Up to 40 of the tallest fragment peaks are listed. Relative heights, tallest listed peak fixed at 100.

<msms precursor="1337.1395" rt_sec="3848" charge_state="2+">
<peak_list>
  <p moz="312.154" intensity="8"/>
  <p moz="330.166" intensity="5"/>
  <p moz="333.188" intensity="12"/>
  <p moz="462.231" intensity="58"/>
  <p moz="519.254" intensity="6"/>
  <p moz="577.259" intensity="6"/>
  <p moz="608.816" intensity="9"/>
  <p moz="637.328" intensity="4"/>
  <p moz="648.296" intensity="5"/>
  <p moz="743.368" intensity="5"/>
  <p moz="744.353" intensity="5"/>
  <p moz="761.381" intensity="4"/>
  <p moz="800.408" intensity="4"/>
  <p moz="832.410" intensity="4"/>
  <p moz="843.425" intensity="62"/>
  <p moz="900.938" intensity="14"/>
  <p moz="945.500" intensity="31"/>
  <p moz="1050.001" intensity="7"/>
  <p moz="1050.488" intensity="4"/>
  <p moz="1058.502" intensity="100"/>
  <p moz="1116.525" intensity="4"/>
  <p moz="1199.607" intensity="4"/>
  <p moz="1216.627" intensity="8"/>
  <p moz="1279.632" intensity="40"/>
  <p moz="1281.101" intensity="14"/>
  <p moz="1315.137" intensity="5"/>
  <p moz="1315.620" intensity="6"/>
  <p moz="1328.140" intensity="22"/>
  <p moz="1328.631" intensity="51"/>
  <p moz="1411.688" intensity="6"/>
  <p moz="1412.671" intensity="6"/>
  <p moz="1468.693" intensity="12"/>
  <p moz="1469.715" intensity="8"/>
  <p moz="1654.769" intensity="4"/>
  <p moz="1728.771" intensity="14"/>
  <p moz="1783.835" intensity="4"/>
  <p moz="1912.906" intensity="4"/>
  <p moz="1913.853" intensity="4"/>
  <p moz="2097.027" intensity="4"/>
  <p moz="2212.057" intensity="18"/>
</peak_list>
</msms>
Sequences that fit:
* DTILDWEDSLPD(cam)RDLALADEASR, likely
Observed mass: 2672.264 Da
Assigned peaks: 312.154 (b3-H2O), 330.166 (b3), 333.188 (y3), 462.231 (y4), 577.259 (y5), 608.816 (y11++), 648.296 (y6), 743.368 (y13++), 744.353 (b6), 761.381 (y7), 832.410 (y8), 843.425 (y15++), 900.938 (y16++), 945.500 (y9), 1050.001 (y18-NH3++), 1058.502 (y18++), 1199.607 (y11-NH3), 1216.627 (y11), 1279.632 (y22++), 1328.140 (precursor-H2O++), 1328.631 (precursor-NH3++), 1468.693 (y13-NH3), 1728.771 (b14), 1783.835 (y16-NH3), 1912.906 (b16), 2097.027 (b18), 2212.057 (b19)

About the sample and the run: The sample under study is from Homo sapiens. Sample conditions: strain: HEK293T; material: cells; treatment: paclitaxel (mitotic arrest); time: mitosis; medium: DMEM with 10% fetal bovine serum; extract: anti-FLAG immunoprecipitation, in-gel digest. Digestion was done with trypsin. Fragmentation: HCD; instrument: Q Exactive HF.